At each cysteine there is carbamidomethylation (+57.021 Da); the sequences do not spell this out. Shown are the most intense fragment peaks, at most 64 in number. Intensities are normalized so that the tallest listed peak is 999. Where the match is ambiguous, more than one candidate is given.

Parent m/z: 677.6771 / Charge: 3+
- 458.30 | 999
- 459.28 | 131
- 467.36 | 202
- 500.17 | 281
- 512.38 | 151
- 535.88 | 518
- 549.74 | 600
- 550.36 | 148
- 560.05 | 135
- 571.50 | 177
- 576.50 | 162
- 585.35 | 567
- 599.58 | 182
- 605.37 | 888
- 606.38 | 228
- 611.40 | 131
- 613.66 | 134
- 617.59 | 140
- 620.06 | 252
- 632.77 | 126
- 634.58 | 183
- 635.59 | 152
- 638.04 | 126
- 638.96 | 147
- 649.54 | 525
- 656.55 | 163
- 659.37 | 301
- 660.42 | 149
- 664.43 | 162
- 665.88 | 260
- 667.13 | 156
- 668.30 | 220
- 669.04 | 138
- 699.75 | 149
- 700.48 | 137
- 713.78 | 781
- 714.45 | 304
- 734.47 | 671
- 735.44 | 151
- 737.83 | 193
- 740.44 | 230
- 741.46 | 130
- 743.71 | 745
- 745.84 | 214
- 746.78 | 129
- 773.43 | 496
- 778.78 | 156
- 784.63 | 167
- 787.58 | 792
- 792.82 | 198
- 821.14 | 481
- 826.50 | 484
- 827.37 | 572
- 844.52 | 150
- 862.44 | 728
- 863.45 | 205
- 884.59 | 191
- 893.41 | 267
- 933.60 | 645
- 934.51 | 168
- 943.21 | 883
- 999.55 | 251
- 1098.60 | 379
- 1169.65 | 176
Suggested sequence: LWREVAEDVAQEFPDVK
Match confidence: 99%
Theoretical neutral mass: 2030.0109 Da | Mass error: -0.7 ppm | Bond coverage: 9 of 16 | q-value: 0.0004 | Protein: 3-isopropylmalate dehydrogenase (leuB, P05645)
Fragment annotation: y4 458.30; y4 iso1 459.28; y8++ 467.36; b9++ 549.74; b10-H2O++ 576.50; b4 or b10++ 585.35; y5 605.37; y5 iso1 606.38; y11++ 638.96; b11++ 649.54; b12++ 713.78; y6 734.47; y6 iso1 735.44; b13++ 787.58; y7 862.44; y7 iso1 863.45; b7 or b15-H2O++ 884.59; b15++ 893.41; y8 933.60; y8 iso1 934.51; b16++ 943.21; b8 999.55; b9 1098.60; b10 1169.65

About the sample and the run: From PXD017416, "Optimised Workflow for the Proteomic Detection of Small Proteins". The sample was taken from Bacillus subtilis subsp. subtilis str. 168. Proteins were cut into peptides with trypsin. The experiment used CID for fragmentation. Low-resolution MS/MS; allow 0.5 m/z on fragment masses.